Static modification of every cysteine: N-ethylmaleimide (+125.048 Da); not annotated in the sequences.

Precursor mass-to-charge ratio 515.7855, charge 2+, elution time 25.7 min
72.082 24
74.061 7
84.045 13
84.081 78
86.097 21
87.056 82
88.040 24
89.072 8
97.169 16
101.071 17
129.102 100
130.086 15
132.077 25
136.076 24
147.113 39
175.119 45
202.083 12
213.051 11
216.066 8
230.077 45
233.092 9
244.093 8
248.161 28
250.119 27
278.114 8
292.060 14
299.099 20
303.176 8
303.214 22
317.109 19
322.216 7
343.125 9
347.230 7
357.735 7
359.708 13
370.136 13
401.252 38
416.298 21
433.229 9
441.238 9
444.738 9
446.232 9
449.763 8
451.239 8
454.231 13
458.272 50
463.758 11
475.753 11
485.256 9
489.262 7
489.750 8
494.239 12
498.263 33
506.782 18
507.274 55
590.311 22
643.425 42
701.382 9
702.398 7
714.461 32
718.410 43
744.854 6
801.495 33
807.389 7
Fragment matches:
175.119 y1+ +R
303.214 y2+ +K
416.298 y3+ +I
643.425 y5+ +QV
322.216 y5++
714.461 y6+ +A
357.735 y6++
801.495 y7+ +S
401.252 y7++
458.272 y8++ +N
230.077 b2+ +DN
317.109 b3+ +S
449.763 y8-NH3++
213.051 b2-NH3+
299.099 b3-H2O+
370.136 b4-H2O+
88.040 a1+
202.083 a2+
506.782 parent-H2O++
507.274 parent-NH3++
72.082 imm V
84.045 imm Q-NH3
84.081 imm K-NH3
86.097 imm L/I
87.056 imm N
101.071 imm Q
Best candidate: DNSAQVIKR
How sure: 99%
Mods: none; Theoretical neutral mass: 1029.5567 Da; Precursor error: -0.3 ppm; Intensity explained: 55%; Bond coverage: 7 of 8; Taxon: Drosophila melanogaster; Stretches of unproven order: Q5-V6

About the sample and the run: Organism of origin: Drosophila melanogaster. The sample: strain: S2R+; material: cells; genotype: control knockdown (lacZ dsRNA). Protease used: trypsin. Acquisition details: instrument Q Exactive Plus, fragmentation HCD.